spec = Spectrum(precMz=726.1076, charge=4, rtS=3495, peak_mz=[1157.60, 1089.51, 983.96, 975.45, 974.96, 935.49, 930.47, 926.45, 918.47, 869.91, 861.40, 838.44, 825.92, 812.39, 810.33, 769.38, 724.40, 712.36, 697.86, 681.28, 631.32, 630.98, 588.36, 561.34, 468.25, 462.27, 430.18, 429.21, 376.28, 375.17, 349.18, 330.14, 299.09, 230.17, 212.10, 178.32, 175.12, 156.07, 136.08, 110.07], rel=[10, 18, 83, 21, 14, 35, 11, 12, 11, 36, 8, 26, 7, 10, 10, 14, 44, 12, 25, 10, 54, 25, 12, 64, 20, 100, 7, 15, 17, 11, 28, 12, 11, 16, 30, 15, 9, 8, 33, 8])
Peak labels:
175.12  y1 +R
349.18  y3 +SS
462.27  y4 +L
561.34  y5 +V
724.40  y6 +Y
838.44  y7 +N
935.49  y8 +P
468.25  y8^2+
697.86  b9^2+
812.39  b12^2+ +GGD
869.91  b13^2+ +D
926.45  b14^2+ +L
983.96  b15^2+ +D
1089.51  b17^2+ +PN
918.47  y8-17
861.40  b13-17^2+
974.96  b15-18^2+
975.45  b15-17^2+
212.10  int. PN
375.17  int. PNY
110.07  immonium H
136.08  immonium Y
230.17  whole tag
Best hit: (tmt)-TDLNHENLK(succ)GGDDLDPNYVLSSR
Probability correct: 65%

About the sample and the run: Sample organism: Mus musculus. Peptides were produced with trypsin as the protease. The experiment used Orbitrap Fusion Lumos as its mass spectrometer.